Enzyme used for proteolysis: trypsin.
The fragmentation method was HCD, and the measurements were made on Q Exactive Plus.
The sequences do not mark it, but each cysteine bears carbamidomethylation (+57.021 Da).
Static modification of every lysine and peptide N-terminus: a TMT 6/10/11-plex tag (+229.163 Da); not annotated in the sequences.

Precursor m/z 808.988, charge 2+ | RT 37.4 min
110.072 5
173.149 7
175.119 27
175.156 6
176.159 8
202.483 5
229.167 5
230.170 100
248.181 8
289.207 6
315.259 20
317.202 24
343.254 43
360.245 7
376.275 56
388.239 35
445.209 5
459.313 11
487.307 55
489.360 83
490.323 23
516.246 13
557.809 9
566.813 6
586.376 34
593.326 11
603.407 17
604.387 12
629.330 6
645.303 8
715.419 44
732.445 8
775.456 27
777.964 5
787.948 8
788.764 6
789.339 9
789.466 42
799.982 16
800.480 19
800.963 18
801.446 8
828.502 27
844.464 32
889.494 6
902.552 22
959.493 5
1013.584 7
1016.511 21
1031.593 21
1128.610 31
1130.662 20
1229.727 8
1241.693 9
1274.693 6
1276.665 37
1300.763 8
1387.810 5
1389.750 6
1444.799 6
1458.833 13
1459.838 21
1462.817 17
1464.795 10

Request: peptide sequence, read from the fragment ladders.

The uncharged mass of the precursor at m/z 808.988 (2+) is 1615.961 Da.

y series (read from the C-terminus; start 19.018, water plus a proton):
y1 376.275: +357.257 = K(+229.16)
y2 489.360: +113.085 = L/I
y3 604.387: +115.027 = D
y4 732.445: +128.058 = Q
y5 789.466: +57.021 = G
y6 902.552: +113.086 = L/I
y7 1031.593: +129.041 = E
y8 1130.662: +99.069 = V
y9 1229.727: +99.065 = V
y10 1300.763: +71.036 = A
MH+ minus the last y ion: 316.21 = S with the terminal +229.16

The b series is read from the N-terminus and starts from a proton (1.007):
b1 317.202: +316.195 = S with the terminal +229.16
b2 388.239: +71.037 = A
b3 487.307: +99.068 = V
b4 586.376: +99.069 = V
b5 715.419: +129.043 = E
b6 828.502: +113.083 = L/I
b8 1013.584: +185.082 = a gap that could be A + N, or G + Q
b9 1128.610: +115.026 = D
b10 1241.693: +113.083 = L/I
MH+ - H2O - last b ion: 357.27 = K(+229.16)

The matched sequence, SAVVEIGQDIK, has a theoretical mass of 1615.955 Da. Caveat: nothing in these steps tells L from I.

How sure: 99%
Explained peaks:
230.170	whole tag
289.207	a1
317.202	b1
360.245	a2
376.275	y1
388.239	b2
459.313	a3
487.307	b3
489.360	y2
586.376	b4
604.387	y3
715.419	b5
732.445	y4
789.466	y5
799.982	precursor-H2O 2+
800.480	precursor-H2O 2+ M+1
828.502	b6
902.552	y6
1013.584	b8
1031.593	y7
1128.610	b9
1130.662	y8
1229.727	y9
1241.693	b10
1300.763	y10